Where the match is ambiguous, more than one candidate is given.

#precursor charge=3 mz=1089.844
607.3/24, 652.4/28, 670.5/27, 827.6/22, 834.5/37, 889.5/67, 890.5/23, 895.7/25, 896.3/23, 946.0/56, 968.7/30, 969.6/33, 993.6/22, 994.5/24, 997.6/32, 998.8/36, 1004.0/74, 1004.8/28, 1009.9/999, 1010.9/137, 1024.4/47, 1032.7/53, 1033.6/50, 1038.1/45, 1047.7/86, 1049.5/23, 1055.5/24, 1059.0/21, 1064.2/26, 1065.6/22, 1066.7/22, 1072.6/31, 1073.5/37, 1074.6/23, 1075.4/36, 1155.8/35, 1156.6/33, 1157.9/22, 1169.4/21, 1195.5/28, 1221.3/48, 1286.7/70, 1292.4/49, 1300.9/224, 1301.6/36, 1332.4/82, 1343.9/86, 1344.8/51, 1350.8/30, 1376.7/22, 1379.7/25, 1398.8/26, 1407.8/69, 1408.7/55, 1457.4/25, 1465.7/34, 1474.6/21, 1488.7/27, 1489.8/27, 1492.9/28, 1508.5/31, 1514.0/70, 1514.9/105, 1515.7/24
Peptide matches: {"AGLPNEDMEFVQFHPTGIYGAGC(cam)LITEGSR(cit)": "25%", "NFLSEDTVSISNLSTNGSDLYNFM(ox)VQNNK": "20%", "AGLPN(deam)EDMEFVQFHPTGIYGAGC(cam)LITEGSR": "10%", "AGLPNEDMEFVQ(deam)FHPTGIYGAGC(cam)LITEGSR": "5%"}
Measured neutral mass: 3266.510 Da
Matched peaks, taking the likeliest candidate:
607.3/24 <?>, 652.4/28 <?>, 670.5/27 <?>, 827.6/22 <?>, 834.5/37 <?>, 889.5/67 <?>, 890.5/23 <?>, 895.7/25 <?>, 896.3/23 <?>, 946.0/56 <?>, 968.7/30 <?>, 969.6/33 <?>, 993.6/22 <y9>, 994.5/24 <?>, 997.6/32 <?>, 998.8/36 <?>, 1004.0/74 <?>, 1004.8/28 <?>, 1009.9/999 <y27(3+)>, 1010.9/137 <?>, 1024.4/47 <?>, 1032.7/53 <?>, 1033.6/50 <?>, 1038.1/45 <?>, 1047.7/86 <y28(3+) or y10-NH3>, 1049.5/23 <?>, 1055.5/24 <?>, 1059.0/21 <?>, 1064.2/26 <?>, 1065.6/22 <?>, 1066.7/22 <?>, 1072.6/31 <?>, 1073.5/37 <?>, 1074.6/23 <?>, 1075.4/36 <?>, 1155.8/35 <?>, 1156.6/33 <?>, 1157.9/22 <?>, 1169.4/21 <?>, 1195.5/28 <?>, 1221.3/48 <?>, 1286.7/70 <?>, 1292.4/49 <?>, 1300.9/224 <?>, 1301.6/36 <?>, 1332.4/82 <?>, 1343.9/86 <y24(2+)>, 1344.8/51 <?>, 1350.8/30 <?>, 1376.7/22 <?>, 1379.7/25 <y13-H2O>, 1398.8/26 <?>, 1407.8/69 <?>, 1408.7/55 <?>, 1457.4/25 <?>, 1465.7/34 <?>, 1474.6/21 <?>, 1488.7/27 <?>, 1489.8/27 <?>, 1492.9/28 <?>, 1508.5/31 <?>, 1514.0/70 <?>, 1514.9/105 <?>, 1515.7/24 <?>

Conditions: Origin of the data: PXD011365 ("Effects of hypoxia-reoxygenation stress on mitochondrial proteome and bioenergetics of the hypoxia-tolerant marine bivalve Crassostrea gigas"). Taxon: Magallana gigas. The sample: material: gill mitochondria; extract: phosphoprotein-enriched mitochondrial proteins. Protein cleavage by trypsin. Fragment m/z values are accurate only to about 0.5.